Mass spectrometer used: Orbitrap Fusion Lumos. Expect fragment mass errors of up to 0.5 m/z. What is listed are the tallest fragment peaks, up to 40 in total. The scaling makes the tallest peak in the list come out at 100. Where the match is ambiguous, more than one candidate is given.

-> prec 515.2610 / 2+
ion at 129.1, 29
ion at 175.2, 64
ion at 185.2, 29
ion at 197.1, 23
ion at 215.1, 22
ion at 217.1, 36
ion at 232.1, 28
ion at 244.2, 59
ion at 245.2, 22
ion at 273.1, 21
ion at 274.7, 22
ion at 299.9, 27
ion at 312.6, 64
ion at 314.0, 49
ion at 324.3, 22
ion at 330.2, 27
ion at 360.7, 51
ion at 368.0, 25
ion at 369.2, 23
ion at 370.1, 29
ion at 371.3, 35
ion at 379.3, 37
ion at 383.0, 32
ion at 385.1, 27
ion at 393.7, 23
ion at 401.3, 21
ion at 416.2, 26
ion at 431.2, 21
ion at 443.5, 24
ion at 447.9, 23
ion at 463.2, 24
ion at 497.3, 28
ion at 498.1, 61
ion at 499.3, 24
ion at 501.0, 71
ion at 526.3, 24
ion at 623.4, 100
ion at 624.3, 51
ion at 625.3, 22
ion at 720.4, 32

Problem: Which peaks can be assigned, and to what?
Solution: 175.2 y1 +R, 232.1 y2 +G, 379.3 y3 +F, 526.3 y4 +F, 623.4 y5 +P, 720.4 y6 +P, 360.7 y6++, 215.1 y2-NH3, 624.3 y5 13C

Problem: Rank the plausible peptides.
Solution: (-17.03)-QPTPPFFGR (secure)